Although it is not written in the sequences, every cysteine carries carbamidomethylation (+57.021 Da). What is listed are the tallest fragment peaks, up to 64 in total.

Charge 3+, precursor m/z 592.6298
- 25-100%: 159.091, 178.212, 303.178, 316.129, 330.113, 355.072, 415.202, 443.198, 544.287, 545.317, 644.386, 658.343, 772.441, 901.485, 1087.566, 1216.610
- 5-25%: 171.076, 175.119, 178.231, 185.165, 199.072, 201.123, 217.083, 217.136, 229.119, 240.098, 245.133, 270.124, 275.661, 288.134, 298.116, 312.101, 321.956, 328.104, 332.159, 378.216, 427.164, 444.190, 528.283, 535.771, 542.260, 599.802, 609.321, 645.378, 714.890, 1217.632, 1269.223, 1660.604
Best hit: ESMLVEWEQVK(+114.04)QR (99%)
Modifications: a diglycine remnant of ubiquitin on K11 | Precursor mass error: +0.2 ppm | Intensity explained: 75% | Backbone bonds with an ion: 11 of 12 | From protein: Nuclear pore complex protein Nup93 (NUP93, Q8N1F7) | Residues: 131-143 | Taxon: Homo sapiens | Measured neutral mass: 1774.868 Da
Assignments:
| m/z | ion |
|---|---|
| 159.091 | W immonium |
| 175.119 | y1 |
| 199.072 | b2-H2O |
| 201.123 | int VE-CO |
| 217.083 | b2 |
| 217.136 | int ML-CO |
| 229.119 | int VE |
| 245.133 | int ML |
| 288.134 | int EW-CO |
| 303.178 | y2 |
| 316.129 | int EW |
| 330.113 | b3-H2O |
| 378.216 | y5-NH3^2+ |
| 415.202 | int VEW |
| 443.198 | b4-H2O |
| 444.190 | int WEQ |
| 528.283 | int LVEW |
| 535.771 | y7-NH3^2+ |
| 542.260 | b5-H2O |
| 544.287 | y7^2+ |
| 545.317 | y3 |
| 599.802 | y8-H2O^2+ |
| 644.386 | y4 |
| 658.343 | y9^2+ |
| 714.890 | y10^2+ |
| 772.441 | y5 |
| 901.485 | y6 |
| 1087.566 | y7 |
| 1216.610 | y8 |

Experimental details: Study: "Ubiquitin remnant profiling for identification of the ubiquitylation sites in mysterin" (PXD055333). Sample origin: Homo sapiens. The study maps ubiquitylation sites in the ubiquitin ligase mysterin by ubiquitin remnant (K-ε-GG) profiling. HEK293T cells transiently expressed FLAG-tagged wild-type mysterin or its RING finger, RZ finger, ATPase, or combined mutants, or an empty mock control, each in duplicate. The sample: strain: HEK293T; material: cells; extract: K-ε-GG ubiquitin remnant peptide enrichment. The peptides result from digestion with trypsin. Setup: Orbitrap Fusion Lumos, HCD.